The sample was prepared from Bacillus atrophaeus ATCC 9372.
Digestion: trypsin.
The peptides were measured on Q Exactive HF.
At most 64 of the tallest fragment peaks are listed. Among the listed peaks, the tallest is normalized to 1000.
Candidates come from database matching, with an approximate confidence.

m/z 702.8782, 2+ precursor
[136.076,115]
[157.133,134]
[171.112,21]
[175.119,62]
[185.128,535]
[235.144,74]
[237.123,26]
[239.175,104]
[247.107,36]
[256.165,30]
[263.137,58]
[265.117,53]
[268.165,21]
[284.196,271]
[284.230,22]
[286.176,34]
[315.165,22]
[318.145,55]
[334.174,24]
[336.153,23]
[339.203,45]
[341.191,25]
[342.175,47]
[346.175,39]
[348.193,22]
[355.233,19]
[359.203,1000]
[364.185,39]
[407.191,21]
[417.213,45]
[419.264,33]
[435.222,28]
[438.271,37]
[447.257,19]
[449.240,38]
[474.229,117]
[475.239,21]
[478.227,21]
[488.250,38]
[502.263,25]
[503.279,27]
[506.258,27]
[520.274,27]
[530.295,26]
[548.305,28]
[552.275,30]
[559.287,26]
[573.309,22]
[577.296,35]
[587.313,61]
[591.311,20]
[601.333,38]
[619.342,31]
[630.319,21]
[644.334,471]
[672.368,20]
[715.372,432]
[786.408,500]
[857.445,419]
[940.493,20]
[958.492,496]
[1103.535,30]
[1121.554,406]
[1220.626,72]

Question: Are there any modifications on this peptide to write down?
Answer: Nope.

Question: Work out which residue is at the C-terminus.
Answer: It is arginine (R).

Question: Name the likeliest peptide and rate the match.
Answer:
1) LAVYTAAAGIDPSR, 99%

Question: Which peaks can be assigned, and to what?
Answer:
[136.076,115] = imm Y
[157.133,134] = a2+
[171.112,21] = internal AV
[175.119,62] = y1+
[185.128,535] = b2+
[235.144,74] = internal VY-CO
[237.123,26] = internal YT-CO
[239.175,104] = none
[247.107,36] = internal YT-H2O
[256.165,30] = none
[263.137,58] = internal VY
[265.117,53] = internal YT
[268.165,21] = none
[284.196,271] = b3+
[284.230,22] = none
[286.176,34] = none
[315.165,22] = internal TAAA
[318.145,55] = internal YTA-H2O
[334.174,24] = internal AVY
[336.153,23] = internal YTA
[339.203,45] = none
[341.191,25] = y3-H2O+
[342.175,47] = y3-NH3+
[346.175,39] = internal VYT-H2O
[348.193,22] = none
[355.233,19] = none
[359.203,1000] = y3+
[364.185,39] = internal VYT
[407.191,21] = internal YTAA
[417.213,45] = none
[419.264,33] = a4+
[435.222,28] = internal AVYT
[438.271,37] = none
[447.257,19] = b4+
[449.240,38] = none
[474.229,117] = y4+
[475.239,21] = none
[478.227,21] = none
[488.250,38] = none
[502.263,25] = none
[503.279,27] = none
[506.258,27] = none
[520.274,27] = none
[530.295,26] = b5-H2O+
[548.305,28] = b5+
[552.275,30] = y11-H2O++
[559.287,26] = none
[573.309,22] = none
[577.296,35] = none
[587.313,61] = y5+
[591.311,20] = none
[601.333,38] = b6-H2O+
[619.342,31] = b6+
[630.319,21] = none
[644.334,471] = y6+
[672.368,20] = b7-H2O+
[715.372,432] = y7+
[786.408,500] = y8+
[857.445,419] = y9+
[940.493,20] = none
[958.492,496] = y10+
[1103.535,30] = y11-H2O+
[1121.554,406] = y11+
[1220.626,72] = y12+

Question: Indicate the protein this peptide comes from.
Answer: Malate dehydrogenase (BATR1942_12745, A0ABM5M063), residues 179 to 192; number of other genes with the same peptide: 1.